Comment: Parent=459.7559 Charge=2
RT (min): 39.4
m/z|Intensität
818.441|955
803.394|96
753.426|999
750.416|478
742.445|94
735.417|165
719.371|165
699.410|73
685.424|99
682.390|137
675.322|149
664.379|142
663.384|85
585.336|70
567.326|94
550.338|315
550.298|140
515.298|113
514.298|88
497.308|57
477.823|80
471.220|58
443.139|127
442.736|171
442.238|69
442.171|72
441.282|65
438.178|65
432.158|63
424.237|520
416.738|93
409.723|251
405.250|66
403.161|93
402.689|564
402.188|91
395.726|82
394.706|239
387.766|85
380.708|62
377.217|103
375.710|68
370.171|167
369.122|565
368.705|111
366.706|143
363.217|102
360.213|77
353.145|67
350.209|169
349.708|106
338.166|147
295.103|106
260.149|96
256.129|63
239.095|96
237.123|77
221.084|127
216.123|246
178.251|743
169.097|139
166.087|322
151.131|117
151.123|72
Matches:
* APSLKNAAF | 99%
Molecular formula: C42H67N11O12
Monoisotopic mass: 917.4971 Da
Precursor mass error: +0.2 ppm
Intensity explained: 33%
Cleavages seen: 7 of 8
Protein match: ATP synthase peripheral stalk subunit b, mitochondrial (ATP5PB, P24539)
Location: 14-22
Protein's organism: Homo sapiens
Precursor neutral mass: 917.497 Da
Residues the ladder does not order: N6-A7
Fragment annotation: 166.09 y1 | 169.10 b2 | 237.12 y2 | 256.13 b3 | 366.71 y7-H2O++ | 368.71 b8-NH3++ | 375.71 y7++ | 377.22 b8++ | 424.24 y8++ | 497.31 b5 | 550.30 y5 | 663.38 y6 | 664.38 b7-H2O | 682.39 b7 | 735.42 b8-H2O | 750.42 y7 | 753.43 b8

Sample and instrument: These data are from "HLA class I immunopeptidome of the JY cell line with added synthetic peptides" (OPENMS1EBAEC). The sample was prepared from Homo sapiens. Recorded for this sample: strain: JY cell line. No protease was added before measurement. How were the ions fragmented? By CID.